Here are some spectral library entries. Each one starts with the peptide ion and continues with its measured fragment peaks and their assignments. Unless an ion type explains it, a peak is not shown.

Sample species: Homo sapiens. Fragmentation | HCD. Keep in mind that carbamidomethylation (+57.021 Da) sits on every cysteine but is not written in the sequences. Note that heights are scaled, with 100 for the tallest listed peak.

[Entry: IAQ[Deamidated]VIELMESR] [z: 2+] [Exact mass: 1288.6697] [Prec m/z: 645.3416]
1) 102.055, Intensität 2 = imm(E)
2) 157.133, Intensität 100 = a2
3) 175.119, Intensität 9 = y1
4) 213.159, Intensität 4 = int(VI)
5) 286.176, Intensität 4 = a3
6) 314.170, Intensität 16 = b3
7) 413.239, Intensität 7 = b4
8) 522.233, Intensität 5 = y4
9) 635.316, Intensität 8 = y5
10) 764.358, Intensität 12 = y6
11) 877.443, Intensität 17 = y7
12) 976.510, Intensität 29 = y8
13) 1105.553, Intensität 24 = y9
Confidence: 99%

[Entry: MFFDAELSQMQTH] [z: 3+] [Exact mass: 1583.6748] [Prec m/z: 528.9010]
1) 101.071, Intensität 30 = imm(Q)
2) 102.055, Intensität 41 = imm(E)
3) 104.053, Intensität 89 = imm(M)
4) 110.071, Intensität 40 = imm(H)
5) 120.081, Intensität 100 = imm(F)
6) 156.076, Intensität 74 = y1
7) 201.087, Intensität 15 = int(AE)
8) 201.123, Intensität 16 = int(LS)
9) 216.098, Intensität 33 = int(SQ)
10) 239.113, Intensität 15 = y2-H2O
11) 251.121, Intensität 79 = a2
12) 257.124, Intensität 62 = y2
13) 263.102, Intensität 23 = int(FD)
14) 279.116, Intensität 34 = b2
15) 316.113, Intensität 15 = int(DAE)
16) 334.137, Intensität 18 = int(FDA)
17) 367.171, Intensität 16 = y3-H2O
18) 368.155, Intensität 27 = y3-NH3
19) 385.182, Intensität 24 = y3
20) 410.169, Intensität 19 = int(FFD)
21) 463.181, Intensität 18 = int(FDAE)
22) 516.222, Intensität 75 = y4
23) 541.208, Intensität 18 = b4
24) 612.247, Intensität 18 = b5
25) 626.270, Intensität 16 = y5-H2O
26) 627.255, Intensität 38 = y5-NH3
27) 644.280, Intensität 20 = y5
28) 713.295, Intensität 16 = y6-H2O
29) 731.311, Intensität 64 = y6
30) 741.290, Intensität 33 = b6
31) 844.397, Intensität 14 = y7
Confidence: 99%

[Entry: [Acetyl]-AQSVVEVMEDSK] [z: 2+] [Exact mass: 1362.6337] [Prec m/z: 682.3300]
1) 114.056, Intensität 11 = b1
2) 129.103, Intensität 4 = y1-H2O
3) 147.114, Intensität 4 = y1
4) 201.124, Intensität 2 = int(VE-CO)
5) 214.120, Intensität 3 = a2
6) 229.119, Intensität 9 = int(VE)
7) 234.146, Intensität 16 = y2
8) 242.115, Intensität 30 = b2
9) 261.092, Intensität 3 = int(ME)
10) 301.153, Intensität 3 = a3
11) 311.136, Intensität 100 = b3-H2O
12) 328.189, Intensität 8 = int(VVE)
13) 329.147, Intensität 20 = b3
14) 349.173, Intensität 14 = y3
15) 360.160, Intensität 3 = int(EVM)
16) 376.119, Intensität 5 = int(MED)
17) 400.222, Intensität 3 = a4
18) 410.205, Intensität 47 = b4-H2O
19) 415.221, Intensität 3 = int(SVVE)
20) 428.216, Intensität 13 = b4
21) 460.206, Intensität 5 = y4-H2O
22) 475.189, Intensität 3 = int(VMED)
23) 478.217, Intensität 16 = y4
24) 527.286, Intensität 7 = b5
25) 609.258, Intensität 26 = y5
26) 616.798, Intensität 4 = y11-H2O++
27) 656.328, Intensität 4 = b6
28) 708.326, Intensität 21 = y6
29) 819.358, Intensität 6 = y7-H2O
30) 837.370, Intensität 29 = y7
31) 918.428, Intensität 4 = y8-H2O
32) 936.439, Intensität 84 = y8
33) 1035.508, Intensität 12 = y9
34) 1122.540, Intensität 19 = y10
Confidence: 90%

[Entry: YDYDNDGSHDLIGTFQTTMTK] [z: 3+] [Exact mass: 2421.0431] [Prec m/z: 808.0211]
1) 120.080, Intensität 7 = imm(F)
2) 129.102, Intensität 4 = y1-H2O
3) 136.075, Intensität 100 = imm(Y)
4) 147.112, Intensität 4 = y1
5) 230.149, Intensität 4 = y2-H2O
6) 248.160, Intensität 10 = y2
7) 251.102, Intensität 29 = a2
8) 276.134, Intensität 3 = int(FQ)
9) 279.097, Intensität 27 = b2
10) 379.199, Intensität 8 = y3
11) 397.146, Intensität 6 = int(DGSH)
12) 480.247, Intensität 10 = y4
13) 581.295, Intensität 9 = y5
14) 709.349, Intensität 4 = y6
15) 856.420, Intensität 6 = y7
16) 996.468, Intensität 5 = y9-H2O
17) 1014.490, Intensität 21 = y9
18) 1127.570, Intensität 7 = y10
Confidence: 99%